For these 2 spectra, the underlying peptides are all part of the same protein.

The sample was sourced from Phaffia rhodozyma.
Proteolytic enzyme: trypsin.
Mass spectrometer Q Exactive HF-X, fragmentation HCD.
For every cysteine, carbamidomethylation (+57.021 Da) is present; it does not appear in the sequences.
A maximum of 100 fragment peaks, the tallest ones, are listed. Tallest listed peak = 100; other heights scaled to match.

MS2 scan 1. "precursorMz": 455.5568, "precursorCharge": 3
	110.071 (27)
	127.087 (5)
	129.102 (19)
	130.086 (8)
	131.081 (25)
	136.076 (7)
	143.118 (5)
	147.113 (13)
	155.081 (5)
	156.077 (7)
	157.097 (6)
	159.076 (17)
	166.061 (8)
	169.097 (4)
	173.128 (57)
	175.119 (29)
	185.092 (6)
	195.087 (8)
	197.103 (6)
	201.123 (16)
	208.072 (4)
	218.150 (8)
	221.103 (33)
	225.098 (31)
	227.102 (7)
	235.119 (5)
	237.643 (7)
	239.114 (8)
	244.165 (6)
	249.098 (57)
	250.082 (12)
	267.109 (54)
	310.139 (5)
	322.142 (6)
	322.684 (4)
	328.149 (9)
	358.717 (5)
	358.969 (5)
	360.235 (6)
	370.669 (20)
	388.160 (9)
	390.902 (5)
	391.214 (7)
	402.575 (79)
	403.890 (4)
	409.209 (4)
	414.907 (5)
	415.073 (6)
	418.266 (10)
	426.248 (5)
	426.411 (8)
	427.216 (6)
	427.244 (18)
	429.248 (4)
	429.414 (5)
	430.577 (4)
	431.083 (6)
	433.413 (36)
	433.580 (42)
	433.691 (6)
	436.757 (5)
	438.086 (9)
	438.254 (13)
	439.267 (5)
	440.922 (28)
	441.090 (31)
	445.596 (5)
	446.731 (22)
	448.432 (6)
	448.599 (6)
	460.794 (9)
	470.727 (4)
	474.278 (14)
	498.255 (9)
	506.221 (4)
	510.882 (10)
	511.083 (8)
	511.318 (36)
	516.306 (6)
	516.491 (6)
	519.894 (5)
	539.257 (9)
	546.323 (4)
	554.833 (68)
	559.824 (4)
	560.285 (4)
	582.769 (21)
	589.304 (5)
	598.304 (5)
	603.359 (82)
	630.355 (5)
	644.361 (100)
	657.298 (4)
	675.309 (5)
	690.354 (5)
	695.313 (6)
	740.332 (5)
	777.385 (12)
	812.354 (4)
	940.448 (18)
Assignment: TVSHYSTDNGRK
ID confidence: 99%
Ion assignments:
147.113	y1
360.235	y3
474.278	y4
237.643	y4++
589.304	y5
690.354	y6
777.385	y7
940.448	y8
470.727	y8++
539.257	y9++
582.769	y10++
201.123	b2
675.309	b6
129.102	y1-H2O
130.086	y1-NH3
657.298	b6-H2O
173.128	a2
110.071	imm H
136.076	imm Y

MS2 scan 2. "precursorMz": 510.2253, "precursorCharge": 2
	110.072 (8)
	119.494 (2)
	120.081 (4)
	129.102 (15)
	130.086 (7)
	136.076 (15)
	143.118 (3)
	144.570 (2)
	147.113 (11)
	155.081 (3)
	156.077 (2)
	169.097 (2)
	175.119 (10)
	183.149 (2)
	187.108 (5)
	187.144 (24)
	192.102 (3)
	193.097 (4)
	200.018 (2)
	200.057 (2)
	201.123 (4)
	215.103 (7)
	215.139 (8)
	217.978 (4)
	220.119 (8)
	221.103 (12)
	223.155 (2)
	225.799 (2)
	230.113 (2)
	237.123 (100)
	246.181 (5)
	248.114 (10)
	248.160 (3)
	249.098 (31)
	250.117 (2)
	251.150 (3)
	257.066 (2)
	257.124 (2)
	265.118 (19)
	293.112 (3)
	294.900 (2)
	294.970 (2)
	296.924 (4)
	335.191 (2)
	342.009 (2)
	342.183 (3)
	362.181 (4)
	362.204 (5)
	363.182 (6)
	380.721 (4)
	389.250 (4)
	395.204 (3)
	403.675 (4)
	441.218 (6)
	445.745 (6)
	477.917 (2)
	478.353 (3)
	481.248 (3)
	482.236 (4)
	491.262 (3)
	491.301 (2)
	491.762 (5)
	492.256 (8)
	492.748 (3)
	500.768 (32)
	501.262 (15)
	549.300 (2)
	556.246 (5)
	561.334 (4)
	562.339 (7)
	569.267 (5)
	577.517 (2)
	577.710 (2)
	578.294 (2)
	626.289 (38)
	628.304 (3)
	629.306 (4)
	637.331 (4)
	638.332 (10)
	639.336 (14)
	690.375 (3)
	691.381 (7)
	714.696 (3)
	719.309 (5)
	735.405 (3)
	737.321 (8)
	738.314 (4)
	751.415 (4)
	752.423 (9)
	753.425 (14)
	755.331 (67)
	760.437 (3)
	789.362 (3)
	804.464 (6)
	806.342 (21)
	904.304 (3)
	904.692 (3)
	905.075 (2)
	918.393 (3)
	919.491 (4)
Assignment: TYEGSSGYR
ID confidence: 99%
Ion assignments:
175.119	y1
395.204	y3
482.236	y4
569.267	y5
626.289	y6
755.331	y7
918.393	y8
265.118	b2
737.321	y7-H2O
237.123	a2
136.076	imm Y

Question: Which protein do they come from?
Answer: Vacuolar protein sorting/targeting protein 10 (A0A0F7SM13).